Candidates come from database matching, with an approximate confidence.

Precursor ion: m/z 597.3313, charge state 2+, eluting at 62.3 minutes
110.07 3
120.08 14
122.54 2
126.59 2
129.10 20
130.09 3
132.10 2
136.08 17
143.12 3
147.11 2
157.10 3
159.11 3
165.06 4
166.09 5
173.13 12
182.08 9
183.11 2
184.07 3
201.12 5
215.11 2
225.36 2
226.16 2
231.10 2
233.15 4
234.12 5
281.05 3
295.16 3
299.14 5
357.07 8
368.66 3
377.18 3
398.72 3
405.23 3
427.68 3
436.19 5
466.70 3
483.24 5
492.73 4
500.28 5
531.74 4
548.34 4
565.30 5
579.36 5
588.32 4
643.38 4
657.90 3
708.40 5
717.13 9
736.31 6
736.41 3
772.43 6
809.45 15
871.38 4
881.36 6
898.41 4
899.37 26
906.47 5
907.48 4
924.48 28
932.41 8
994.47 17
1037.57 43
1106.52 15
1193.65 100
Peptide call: GVLDTELRYK, 99%
Calculated monoisotopic mass: 1192.6452 Da; Precursor mass error: +2.4 ppm; Explained intensity: 49%; Protein: Protein SON (SON, P18583); Protein positions: 71-80
Assigned peaks: 129.10 (a2), 130.09 (y1-NH3), 136.08 (imm. Y), 147.11 (y1), 157.10 (b2), 405.23 (y6++), 579.36 (y4), 588.32 (precursor-H2O++), 708.40 (y5), 809.45 (y6), 906.47 (y7-H2O), 924.48 (y7), 1037.57 (y8), 1193.65 (precursor)

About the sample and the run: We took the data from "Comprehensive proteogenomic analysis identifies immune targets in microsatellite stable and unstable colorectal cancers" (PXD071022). The sample was taken from Homo sapiens. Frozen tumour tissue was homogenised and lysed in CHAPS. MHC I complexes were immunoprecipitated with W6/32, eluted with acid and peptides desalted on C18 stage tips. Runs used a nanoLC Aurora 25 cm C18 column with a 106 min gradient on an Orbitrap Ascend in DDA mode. Recorded for this sample: material: primary tumor tissue (colon); clinical group: colorectal adenocarcinoma; extract: HLA class I peptides (W6/32 immunoprecipitation). The peptides were analyzed without enzymatic digestion. Data acquired on Orbitrap Ascend.